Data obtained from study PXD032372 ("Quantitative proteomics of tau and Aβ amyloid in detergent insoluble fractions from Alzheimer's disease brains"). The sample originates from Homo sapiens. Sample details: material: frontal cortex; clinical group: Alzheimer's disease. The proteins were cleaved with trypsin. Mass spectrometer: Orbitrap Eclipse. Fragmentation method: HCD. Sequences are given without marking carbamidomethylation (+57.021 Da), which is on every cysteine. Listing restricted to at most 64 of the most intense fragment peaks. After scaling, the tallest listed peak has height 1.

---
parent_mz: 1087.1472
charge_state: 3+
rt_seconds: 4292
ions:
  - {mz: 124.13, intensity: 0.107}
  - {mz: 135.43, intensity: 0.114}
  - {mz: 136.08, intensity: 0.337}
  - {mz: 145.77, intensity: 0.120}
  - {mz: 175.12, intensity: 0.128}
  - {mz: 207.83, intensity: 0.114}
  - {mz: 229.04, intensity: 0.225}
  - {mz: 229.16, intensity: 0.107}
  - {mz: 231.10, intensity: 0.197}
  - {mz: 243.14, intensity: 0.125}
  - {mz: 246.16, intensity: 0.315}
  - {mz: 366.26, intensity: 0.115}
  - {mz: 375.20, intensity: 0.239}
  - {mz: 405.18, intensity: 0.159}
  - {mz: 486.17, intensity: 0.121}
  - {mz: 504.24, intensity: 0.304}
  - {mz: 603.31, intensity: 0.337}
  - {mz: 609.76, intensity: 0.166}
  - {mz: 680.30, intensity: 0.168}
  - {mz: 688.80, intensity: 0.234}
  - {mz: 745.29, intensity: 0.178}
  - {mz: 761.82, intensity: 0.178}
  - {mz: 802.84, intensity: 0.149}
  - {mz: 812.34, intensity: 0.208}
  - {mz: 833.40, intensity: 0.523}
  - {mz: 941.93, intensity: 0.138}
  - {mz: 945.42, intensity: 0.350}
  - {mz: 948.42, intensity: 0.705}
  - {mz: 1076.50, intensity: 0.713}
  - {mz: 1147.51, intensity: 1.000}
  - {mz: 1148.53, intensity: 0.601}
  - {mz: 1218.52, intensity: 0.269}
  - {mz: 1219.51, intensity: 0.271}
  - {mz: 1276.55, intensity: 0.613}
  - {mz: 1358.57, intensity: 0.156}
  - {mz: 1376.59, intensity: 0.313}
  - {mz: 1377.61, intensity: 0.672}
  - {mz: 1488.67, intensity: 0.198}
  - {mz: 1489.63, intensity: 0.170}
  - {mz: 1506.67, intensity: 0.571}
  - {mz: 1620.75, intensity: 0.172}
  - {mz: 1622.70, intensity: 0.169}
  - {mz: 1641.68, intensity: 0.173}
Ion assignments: 175.12 = y1, 246.16 = y2, 375.20 = y3, 504.24 = y4, 603.31 = y5, 833.40 = y7, 948.42 = y8, 1076.50 = y9, 1147.51 = y10, 1276.55 = y11, 1377.61 = y12, 1506.67 = y13, 745.29 = b6, 945.42 = b8, 1218.52 = b11, 609.76 = b11++, 1376.59 = b13, 688.80 = b13++, 941.93 = b17++, 680.30 = y12-H2O++, 1488.67 = y13-H2O, 1489.63 = y13-NH3, 1358.57 = b13-H2O, 761.82 = b14-NH3++, 1622.70 = b15-H2O, 812.34 = b15-NH3++, 229.16 = a2, 231.10 = ET internal, 136.08 = imm(Y)
Candidates, best first:
1) KQEEDDSLSDAGTYTIETEAQDTEVEEAR 99%
Modifications: none
Chemical formula: C132H207N35O61
Monoisotopic mass: 3258.4172 Da
Mass error: +0.8 ppm
Matched intensity: 79%
Bond coverage: 16 of 28
From protein: Centrosomal protein of 170 kDa protein B (CEP170B, Q9Y4F5)
Order taken from the database: K1-D6, S7-L8, S9-A11, G12-T13, Y14-I16, T23-E24